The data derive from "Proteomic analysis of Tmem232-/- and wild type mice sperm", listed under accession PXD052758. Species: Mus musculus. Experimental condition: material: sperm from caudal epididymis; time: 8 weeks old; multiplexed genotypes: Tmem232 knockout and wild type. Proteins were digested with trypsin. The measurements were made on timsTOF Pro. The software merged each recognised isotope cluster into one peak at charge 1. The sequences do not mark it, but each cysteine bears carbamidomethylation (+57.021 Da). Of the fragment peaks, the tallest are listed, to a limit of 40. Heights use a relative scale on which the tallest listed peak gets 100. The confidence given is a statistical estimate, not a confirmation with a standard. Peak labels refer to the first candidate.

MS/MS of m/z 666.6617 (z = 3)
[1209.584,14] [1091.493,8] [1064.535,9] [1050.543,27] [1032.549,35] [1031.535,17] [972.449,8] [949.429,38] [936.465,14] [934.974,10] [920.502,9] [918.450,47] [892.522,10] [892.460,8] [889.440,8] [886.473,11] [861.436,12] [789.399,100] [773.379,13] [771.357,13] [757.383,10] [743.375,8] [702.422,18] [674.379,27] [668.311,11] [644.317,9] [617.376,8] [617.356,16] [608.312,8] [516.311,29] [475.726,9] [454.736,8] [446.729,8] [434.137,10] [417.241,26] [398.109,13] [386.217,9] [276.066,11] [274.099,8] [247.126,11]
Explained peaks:
y3 +EIR 417.241
y4 +V 516.311
y5 +T 617.356
y6 +G 674.379
y8 +CD 949.429
y14++ 861.436
y15++ +F 934.974
b6 789.399
b7 +F 936.465
b9 +LC 1209.584
b5-H2O 608.312
b7-H2O 918.450
b8-H2O 1031.535
internal-CD 276.066
Likeliest peptide: EFVLHYFLCDGTVEIR (99%)
Mods: only the fixed ones
Chemical formula: C92H136N22O26S
Precursor error: -4.2 ppm
Intensity explained: 55%
Backbone bonds with an ion: 10 of 15
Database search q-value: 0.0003
Source protein: EF-hand domain-containing family member C2 (Efhc2, Q9D485)
Location: 248-263
Organism: Mus musculus
Neutral mass: 1996.963 Da
Order not fixed by the main ion series: V3-Y6, E14-R16